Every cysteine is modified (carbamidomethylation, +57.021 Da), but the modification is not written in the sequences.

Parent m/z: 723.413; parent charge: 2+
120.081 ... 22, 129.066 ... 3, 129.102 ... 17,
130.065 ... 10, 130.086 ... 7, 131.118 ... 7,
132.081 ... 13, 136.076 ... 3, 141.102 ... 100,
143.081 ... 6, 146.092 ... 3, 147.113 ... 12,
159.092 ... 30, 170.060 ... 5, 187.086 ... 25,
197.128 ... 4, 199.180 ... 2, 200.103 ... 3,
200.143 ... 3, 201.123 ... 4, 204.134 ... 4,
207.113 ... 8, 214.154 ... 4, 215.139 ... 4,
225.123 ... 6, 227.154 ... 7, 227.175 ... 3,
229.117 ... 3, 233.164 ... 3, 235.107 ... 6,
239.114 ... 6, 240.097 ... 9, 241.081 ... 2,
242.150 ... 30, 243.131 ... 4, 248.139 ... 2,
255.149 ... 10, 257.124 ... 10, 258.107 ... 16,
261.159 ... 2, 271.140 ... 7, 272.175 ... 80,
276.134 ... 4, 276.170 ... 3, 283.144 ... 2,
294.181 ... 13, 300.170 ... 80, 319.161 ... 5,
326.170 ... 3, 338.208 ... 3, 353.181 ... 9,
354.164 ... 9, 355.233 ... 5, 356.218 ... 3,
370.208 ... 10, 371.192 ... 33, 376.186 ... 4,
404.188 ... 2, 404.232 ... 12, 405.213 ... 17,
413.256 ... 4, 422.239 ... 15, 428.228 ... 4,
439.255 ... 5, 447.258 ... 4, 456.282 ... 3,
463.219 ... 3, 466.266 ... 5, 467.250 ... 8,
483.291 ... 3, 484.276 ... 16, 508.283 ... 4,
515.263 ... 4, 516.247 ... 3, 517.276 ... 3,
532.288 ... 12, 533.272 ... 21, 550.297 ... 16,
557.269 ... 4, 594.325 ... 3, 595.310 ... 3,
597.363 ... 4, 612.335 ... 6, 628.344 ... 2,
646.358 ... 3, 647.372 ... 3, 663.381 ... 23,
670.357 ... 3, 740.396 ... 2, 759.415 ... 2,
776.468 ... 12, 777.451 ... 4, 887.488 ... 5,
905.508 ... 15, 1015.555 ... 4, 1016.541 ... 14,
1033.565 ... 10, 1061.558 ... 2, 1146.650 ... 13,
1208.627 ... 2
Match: IWIQEILQQFK (confidence 99%)
PTMs: none; Formula: C70H108N16O17; Calculated monoisotopic mass: 1444.8078 Da; Intensity explained: 64%; Measured neutral mass: 1444.811 Da
Peaks accounted for: 147.113 [y1]; 294.181 [y2]; 422.239 [y3]; 550.297 [y4]; 663.381 [y5]; 776.468 [y6]; 905.508 [y7]; 1033.565 [y8]; 1146.650 [y9]; 300.170 [b2]; 413.256 [b3]; 670.357 [b5]; 129.102 [y1-18]; 130.086 [y1-17]; 276.170 [y2-18]; 404.232 [y3-18]; 405.213 [y3-17]; 532.288 [y4-18]; 533.272 [y4-17]; 646.358 [y5-17]; 1015.555 [y8-18]; 1016.541 [y8-17]; 508.283 [y8-18(2+)]; 272.175 [a2]; 199.180 [int IL-28]; 214.154 [int IQ-28]; 227.175 [int IL]; 240.097 [int QE-18]; 242.150 [int IQ]; 248.139 [int QF-28]; 257.124 [int QQ]; 258.107 [int QE]; 276.134 [int QF]; 338.208 [int EIL-18]; 353.181 [int IQE-18]; 355.233 [int ILQ]; 356.218 [int EIL]; 370.208 [int LQQ]; 371.192 [int IQE]; 428.228 [int WIQ]; 483.291 [int ILQQ]; 484.276 [int IQEI]; 517.276 [int LQQF]; 557.269 [int WIQE]; 120.081 [imm(F)]; 159.092 [imm(W)]

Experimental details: For digestion, trypsin was used. Instrument used: Q Exactive.